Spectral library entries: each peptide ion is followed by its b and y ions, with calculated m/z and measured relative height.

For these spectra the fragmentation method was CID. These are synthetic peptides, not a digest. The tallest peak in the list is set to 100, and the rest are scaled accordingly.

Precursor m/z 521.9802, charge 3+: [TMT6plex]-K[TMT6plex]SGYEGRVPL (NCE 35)
229.155;9%[y2] 294.218;3%[b1 2+] 337.734;2%[b2 2+] 366.244;4%[b3 2+] 445.740;6%[y8 2+] 447.776;5%[b4 2+] 484.324;100%[y4] 512.297;16%[b5 2+]
540.808;4%[b6 2+] 541.346;13%[y5] 618.859;5%[b7 2+] 668.393;7%[b8 2+] 670.388;2%[y6] 833.452;1%[y7] 890.473;2%[y8] 977.505;3%[y9]

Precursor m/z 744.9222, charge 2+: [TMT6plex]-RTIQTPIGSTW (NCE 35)
306.145;10%[y2] 386.271;3%[b1] 393.177;4%[y3] 415.258;6%[b5 2+] 450.198;2%[y4] 463.785;4%[b6 2+] 487.319;18%[b2] 520.327;24%[b7 2+]
548.837;20%[b8 2+] 563.282;2%[y5] 592.353;42%[b9 2+] 600.403;7%[b3] 642.877;100%[b10 2+] 660.335;28%[y6] 728.462;24%[b4] 761.383;7%[y7]
829.509;26%[b5] 889.441;2%[y8] 926.562;1%[b6] 1002.525;15%[y9] 1039.646;20%[b7] 1096.668;11%[b8] 1183.700;11%[b9] 1284.747;4%[b10]

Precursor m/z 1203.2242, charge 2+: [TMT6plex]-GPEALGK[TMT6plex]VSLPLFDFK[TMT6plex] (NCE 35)
376.276;14%[y1] 513.287;16%[b3] 523.344;76%[y2] 584.324;13%[b4] 605.882;3%[b8 2+] 638.371;13%[y3] 649.398;9%[b9 2+] 697.408;14%[b5]
705.940;10%[b10 2+] 754.430;7%[b6] 785.440;13%[y4] 811.008;4%[b12 2+] 826.513;4%[y10 2+] 855.024;5%[y11 2+] 884.542;5%[b13 2+] 898.524;6%[y5]
911.566;4%[y12 2+] 942.056;28%[b14 2+] 947.084;15%[y13 2+] 995.576;100%[y6] 1011.606;2%[y14 2+] 1015.590;8%[b15 2+] 1060.132;20%[y15 2+] 1108.660;21%[y7]
1111.688;48%[b7] 1210.756;19%[b8] 1294.761;22%[y9] 1297.788;28%[b9] 1410.872;50%[b10] 1507.925;1%[b11] 1621.009;7%[b12] 1652.019;4%[y10]
1709.040;16%[y11] 1768.077;7%[b13] 1822.124;5%[y12] 1883.104;48%[b14] 1893.161;5%[y13]

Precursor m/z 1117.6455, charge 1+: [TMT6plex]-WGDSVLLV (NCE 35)
416.250;5%[b1] 473.271;3%[b2] 588.298;55%[b3] 675.330;21%[b4] 774.398;46%[b5] 887.482;88%[b6] 1000.567;100%[b7]

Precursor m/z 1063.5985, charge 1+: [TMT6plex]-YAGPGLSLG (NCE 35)
393.234;73%[b1] 464.271;100%[b2] 521.292;76%[b3] 543.314;24%[y6] 600.335;15%[y7] 618.345;6%[b4] 671.372;15%[y8] 675.366;55%[b5]
788.450;94%[b6] 875.482;64%[b7] 988.567;24%[b8]

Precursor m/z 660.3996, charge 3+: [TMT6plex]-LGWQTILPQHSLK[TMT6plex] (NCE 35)
343.254;3%[b1] 357.229;36%[y4 2+] 376.276;25%[y1] 421.258;2%[y5 2+] 469.785;99%[y6 2+] 489.360;36%[y2] 526.327;23%[y7 2+] 576.392;73%[y3]
582.869;2%[y8 2+] 586.355;14%[b3] 633.393;5%[y9 2+] 697.422;1%[y10 2+] 702.404;10%[b10 2+] 713.451;46%[y4] 714.414;28%[b4] 745.919;12%[b11 2+]
790.462;1%[y11 2+] 802.462;5%[b12 2+] 815.461;30%[b5] 818.972;3%[y12 2+] 841.509;7%[y5] 928.545;51%[b6] 938.562;82%[y6] 1041.629;100%[b7]
1051.646;7%[y7] 1164.730;1%[y8] 1266.741;13%[b9]

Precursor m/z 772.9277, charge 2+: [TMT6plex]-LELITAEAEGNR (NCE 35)
289.162;1%[y2] 343.254;34%[b1] 346.183;49%[y3] 373.675;1%[y7 2+] 472.297;100%[b2] 475.226;7%[y4] 546.263;86%[y5] 585.381;86%[b3]
675.306;16%[y6] 698.465;88%[b4] 746.343;29%[y7] 799.513;36%[b5] 847.390;88%[y8] 870.550;27%[b6] 960.474;65%[y9] 999.592;85%[b7]
1070.630;30%[b8] 1073.559;73%[y10] 1199.672;54%[b9] 1202.601;65%[y11] 1256.694;6%[b10] 1370.736;16%[b11]

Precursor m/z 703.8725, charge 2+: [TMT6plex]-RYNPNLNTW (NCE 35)
205.097;1%[y1] 306.145;6%[y2] 380.719;1%[b4 2+] 386.271;7%[b1] 420.188;1%[y3] 437.740;20%[b5 2+] 494.282;17%[b6 2+] 533.272;2%[y4]
549.335;6%[b2] 551.304;50%[b7 2+] 601.828;100%[b8 2+] 647.315;4%[y5] 663.378;36%[b3] 744.367;11%[y6] 760.430;2%[b4] 858.410;3%[y7]
874.473;10%[b5] 987.557;19%[b6] 1101.600;18%[b7] 1202.648;13%[b8]

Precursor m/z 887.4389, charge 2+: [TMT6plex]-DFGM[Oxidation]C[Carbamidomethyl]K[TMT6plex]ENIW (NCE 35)
345.197;33%[b1] 671.830;22%[b7 2+] 728.852;100%[b8 2+] 785.394;78%[b9 2+] 1078.555;11%[y6] 1429.681;11%[y9]

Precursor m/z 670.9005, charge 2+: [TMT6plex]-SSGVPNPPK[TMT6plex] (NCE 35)
317.202;4%[b1] 376.276;24%[y1] 404.234;4%[b2] 440.776;1%[y6 2+] 461.256;21%[b3] 473.328;11%[y2] 512.803;1%[y8 2+] 560.324;100%[b4]
570.381;72%[y3] 684.424;4%[y4] 771.420;40%[b6] 781.477;93%[y5] 868.473;3%[b7] 880.545;3%[y6] 937.567;3%[y7] 965.525;2%[b8]
1024.599;4%[y8]

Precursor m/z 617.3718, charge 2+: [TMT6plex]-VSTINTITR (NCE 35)
175.119;4%[y1] 276.167;4%[y2] 302.674;2%[y5 2+] 329.239;32%[b1] 359.216;2%[y6 2+] 389.251;5%[y3] 409.740;1%[y7 2+] 416.271;10%[b2]
490.298;9%[y4] 517.318;19%[b3] 604.341;10%[y5] 630.402;20%[b4] 717.425;12%[y6] 744.445;23%[b5] 818.473;16%[y7] 845.493;43%[b6]
905.505;100%[y8] 958.577;33%[b7] 1059.625;31%[b8]

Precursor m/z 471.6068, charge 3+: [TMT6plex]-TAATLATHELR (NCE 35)
175.119;9%[y1] 277.656;55%[y4 2+] 288.203;68%[y2] 328.180;60%[y5 2+] 331.218;3%[b1] 363.698;36%[y6 2+] 402.255;15%[b2] 417.246;49%[y3]
420.240;25%[y7 2+] 498.787;17%[b8 2+] 506.283;1%[y9 2+] 541.801;3%[y10 2+] 554.305;100%[y4] 563.309;72%[b9 2+] 574.340;88%[b4] 619.851;20%[b10 2+]
655.352;87%[y5] 687.424;58%[b5] 726.389;59%[y6] 758.461;38%[b6] 839.473;6%[y7] 859.509;19%[b7]

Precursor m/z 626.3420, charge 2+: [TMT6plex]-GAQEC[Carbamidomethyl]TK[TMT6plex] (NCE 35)
287.192;31%[b1] 358.229;30%[b2] 376.276;79%[y1] 447.731;8%[y5 2+] 477.323;55%[y2] 483.250;9%[y6 2+] 486.287;71%[b3] 615.330;69%[b4]
637.354;98%[y3] 766.397;64%[y4] 775.361;43%[b5] 876.408;42%[b6] 894.455;100%[y5] 965.492;35%[y6]